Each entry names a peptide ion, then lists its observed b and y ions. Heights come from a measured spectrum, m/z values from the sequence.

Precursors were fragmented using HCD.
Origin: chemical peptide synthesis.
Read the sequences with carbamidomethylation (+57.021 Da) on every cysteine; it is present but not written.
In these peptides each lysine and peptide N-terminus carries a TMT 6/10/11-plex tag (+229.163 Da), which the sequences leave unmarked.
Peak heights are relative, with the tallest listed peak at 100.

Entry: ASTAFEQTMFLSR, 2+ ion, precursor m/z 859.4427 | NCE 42
(175.119 93) y1
(262.151 18) y2
(301.207 55) b1
(375.235 11) y3
(388.239 57) b2
(489.287 44) b3
(522.303 14) y4
(560.324 100) b4
(653.344 17) y5
(707.393 72) b5
(754.392 10) y6
(836.435 70) b6
(882.450 26) y7
(964.494 31) b7
(1011.493 10) y8
(1065.541 24) b8
(1158.561 11) y9
(1196.582 5) b9
(1229.598 10) y10
(1330.646 9) y11
(1343.650 3) b10
(1417.678 13) y12
(1543.766 8) b12

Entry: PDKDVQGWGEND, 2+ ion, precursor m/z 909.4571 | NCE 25
(248.088 8) y2
(434.152 10) y4
(442.250 47) b2
(571.335 31) b6++
(599.845 14) b7++
(677.253 11) y6
(692.885 91) b8++
(721.396 30) b9++
(785.917 100) b10++
(805.311 9) y7
(842.938 88) b11++
(904.380 22) y8
(914.535 35) b4
(1013.603 15) b5
(1141.662 23) b6
(1376.664 26) y10

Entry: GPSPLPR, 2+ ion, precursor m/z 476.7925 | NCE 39
(175.119 48) y1
(272.172 35) y2
(285.174 2) y5++
(287.192 38) b1
(384.244 2) b2
(385.256 1) y3
(471.276 100) b3
(482.309 20) y4
(568.329 5) b4
(569.341 4) y5
(666.393 24) y6
(681.413 83) b5

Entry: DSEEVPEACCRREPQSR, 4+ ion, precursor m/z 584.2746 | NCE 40
(175.119 13) y1
(244.135 1) y4++
(262.151 3) y2
(345.197 11) b1
(363.517 2) y8+++
(386.707 3) y6++
(432.229 14) b2
(440.540 31) y10+++
(464.757 1) y7++
(487.262 29) y4
(515.905 34) y12+++
(548.928 12) y13+++
(561.272 63) b3
(573.598 3) b12+++
(591.942 2) y14+++
(616.305 8) y5
(616.612 3) b13+++
(660.306 4) y10++
(663.967 5) y16+++
(690.314 100) b4
(720.660 1) b16+++
(724.828 2) y11++
(773.354 15) y12++
(789.383 13) b5
(822.888 1) y13++
(1015.478 2) b7